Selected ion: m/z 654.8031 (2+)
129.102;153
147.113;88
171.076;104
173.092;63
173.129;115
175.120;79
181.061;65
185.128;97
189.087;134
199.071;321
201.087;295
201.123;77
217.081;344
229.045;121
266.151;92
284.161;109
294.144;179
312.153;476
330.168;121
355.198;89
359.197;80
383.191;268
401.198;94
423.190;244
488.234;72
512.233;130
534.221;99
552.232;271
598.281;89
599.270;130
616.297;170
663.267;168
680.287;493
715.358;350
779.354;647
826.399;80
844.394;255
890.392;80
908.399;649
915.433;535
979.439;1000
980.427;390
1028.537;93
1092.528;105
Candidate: ESIAEVQEM(+15.99)EK, 99%
PTMs: oxidation on M9 | Theoretical neutral mass: 1307.5915 Da | Share of listed intensity explained: 72% | Backbone bonds with an ion: 8 of 10 | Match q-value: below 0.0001 | Neutral mass: 1307.592 Da | Stretches of unproven order: E1-S2, M9-E10
What each peak is: y1-H2O (129.102), y1 (147.113), int(AE-CO) (173.092), int(SI-CO) (173.129), int(IA) (185.128), a2 (189.087), b2-H2O (199.071), int(AE) (201.087), int(SI) (201.123), b2 (217.081), b3-H2O (312.153), b3 (330.168), b4-H2O (383.191), b4 (401.198), y3 (423.190), y4-CH4SO (488.234), b5-H2O (512.233), y4-H2O (534.221), y4 (552.232), y5-NH3 (663.267), y5 (680.287), y6-CH4SO (715.358), y6 (779.354), y7-H2O (890.392), y7 (908.399), y8 (979.439), y9 (1092.528)

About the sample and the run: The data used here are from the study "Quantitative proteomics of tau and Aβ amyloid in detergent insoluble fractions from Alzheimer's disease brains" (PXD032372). Species: Homo sapiens. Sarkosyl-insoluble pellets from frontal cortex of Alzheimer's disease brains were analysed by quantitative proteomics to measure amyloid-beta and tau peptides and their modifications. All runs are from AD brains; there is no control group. Experimental condition: material: frontal cortex; clinical group: Alzheimer's disease. Digestion: trypsin. Fragmentation: HCD; instrument: Orbitrap Eclipse.